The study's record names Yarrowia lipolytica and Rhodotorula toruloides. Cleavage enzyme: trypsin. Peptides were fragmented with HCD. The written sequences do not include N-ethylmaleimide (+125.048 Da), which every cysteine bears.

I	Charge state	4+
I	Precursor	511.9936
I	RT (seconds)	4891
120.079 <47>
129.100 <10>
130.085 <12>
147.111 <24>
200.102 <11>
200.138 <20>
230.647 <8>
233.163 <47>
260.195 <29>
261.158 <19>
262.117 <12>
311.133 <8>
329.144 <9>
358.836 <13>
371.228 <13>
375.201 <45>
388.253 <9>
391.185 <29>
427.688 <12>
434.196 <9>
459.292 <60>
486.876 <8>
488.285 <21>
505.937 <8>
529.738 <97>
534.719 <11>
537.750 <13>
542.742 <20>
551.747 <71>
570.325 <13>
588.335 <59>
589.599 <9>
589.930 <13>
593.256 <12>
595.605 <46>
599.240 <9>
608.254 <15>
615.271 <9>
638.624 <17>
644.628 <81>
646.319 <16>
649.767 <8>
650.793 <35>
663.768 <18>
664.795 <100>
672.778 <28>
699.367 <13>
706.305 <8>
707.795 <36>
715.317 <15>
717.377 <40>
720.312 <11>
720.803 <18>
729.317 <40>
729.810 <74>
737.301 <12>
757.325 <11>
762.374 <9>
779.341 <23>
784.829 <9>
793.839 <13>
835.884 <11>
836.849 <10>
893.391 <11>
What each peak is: 120.079: Imm-F | 129.100: y(1)-H2O | 130.085: y(1)-NH3 | 147.111: y(1) | 200.102: int(AQ) | 233.163: a(2) | 260.195: y(2) | 261.158: b(2) | 262.117: int(FN) | 311.133: int(EAQ-H2O) | 329.144: int(EAQ) | 371.228: y(3)-NH3 | 375.201: b(3) | 388.253: y(3) | 459.292: y(4) | 488.285: b(4) | 570.325: b(5)-NH3 | 588.335: y(5) | 663.768: y(11)-H2O++ | 672.778: y(11)++ | 699.367: y(6)-H2O | 717.377: y(6) | 720.803: y(12)-H2O++ | 729.810: y(12)++ | 779.341: y(13)++ | 835.884: y(14)++
Peptide candidates:
1. LFNIVNDFTPEEEAQIK, carrying a calcium ion in place of two protons (+37.947 Da) at an undetermined site (confidence 90%)